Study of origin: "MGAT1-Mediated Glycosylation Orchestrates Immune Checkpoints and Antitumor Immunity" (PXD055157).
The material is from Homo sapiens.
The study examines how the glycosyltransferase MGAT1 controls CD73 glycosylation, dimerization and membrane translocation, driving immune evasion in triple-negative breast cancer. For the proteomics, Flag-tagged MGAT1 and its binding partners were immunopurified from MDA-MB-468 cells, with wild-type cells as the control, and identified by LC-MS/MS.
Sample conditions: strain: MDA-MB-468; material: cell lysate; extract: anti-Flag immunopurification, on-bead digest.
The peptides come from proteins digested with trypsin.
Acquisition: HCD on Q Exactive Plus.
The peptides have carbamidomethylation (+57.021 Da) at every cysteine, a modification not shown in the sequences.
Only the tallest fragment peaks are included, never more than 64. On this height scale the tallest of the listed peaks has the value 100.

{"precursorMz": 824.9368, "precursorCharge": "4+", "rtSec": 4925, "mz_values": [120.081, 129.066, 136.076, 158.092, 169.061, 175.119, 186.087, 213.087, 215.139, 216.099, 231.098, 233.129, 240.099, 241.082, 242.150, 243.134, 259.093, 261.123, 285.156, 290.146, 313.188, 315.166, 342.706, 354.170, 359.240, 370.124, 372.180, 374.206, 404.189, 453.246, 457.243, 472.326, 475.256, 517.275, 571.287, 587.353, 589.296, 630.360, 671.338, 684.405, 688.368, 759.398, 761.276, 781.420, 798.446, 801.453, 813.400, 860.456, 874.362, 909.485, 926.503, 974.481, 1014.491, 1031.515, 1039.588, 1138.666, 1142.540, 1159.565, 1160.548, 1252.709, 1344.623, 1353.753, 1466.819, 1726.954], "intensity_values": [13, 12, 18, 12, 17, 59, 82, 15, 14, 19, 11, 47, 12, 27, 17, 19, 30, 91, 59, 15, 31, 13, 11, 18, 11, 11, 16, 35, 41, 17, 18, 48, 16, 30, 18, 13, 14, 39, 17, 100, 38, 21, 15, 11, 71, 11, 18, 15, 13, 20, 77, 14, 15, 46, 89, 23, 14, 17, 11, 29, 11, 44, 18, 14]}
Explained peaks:
* 175.119 = y1
* 359.240 = y3
* 472.326 = y4
* 587.353 = y5
* 684.405 = y6
* 342.706 = y6 2+
* 798.446 = y7
* 926.503 = y8
* 1039.588 = y9
* 1138.666 = y10
* 1252.709 = y11
* 1353.753 = y12
* 1466.819 = y13
* 1726.954 = y15
* 186.087 = b2
* 285.156 = b3
* 1344.623 = b12
* 781.420 = y7-NH3
* 909.485 = y8-NH3
* 169.061 = b2-NH3
* 158.092 = a2
* 213.087 = int. PD
* 215.139 = int. IT
* 216.099 = int. TN
* 231.098 = int. EE-CO
* 233.129 = int. PY-CO
* 241.082 = int. EE-H2O
* 242.150 = int. LQ
* 259.093 = int. EE
* 261.123 = int. PY
* 315.166 = int. TNV
* 374.206 = int. IPY
* 453.246 = int. LQNP
* 475.256 = int. PYIT
* 589.296 = int. PYITN
* 688.368 = int. PYITNV
* 136.076 = imm. Y
Candidate: GQVLSVCVEEENIIPYITNVLQNPDLALR, 99%
Elemental formula: C145H238N38O47S
Matched intensity: 70%
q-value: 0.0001
Observed mass: 3295.718 Da
Order not fixed by the main ion series: G1-Q2, L4-N12, P15-Y16, A27-L28
Another precursor seems to contribute: IAQLEEELEEEQGNTELINDR, charge 3, m/z 824.73; its peaks: y2 290.146, b3 313.188, y3 404.189, y4 517.275, y5 630.360, y6 759.398, b7 813.400, y9 1031.515, y10 1159.565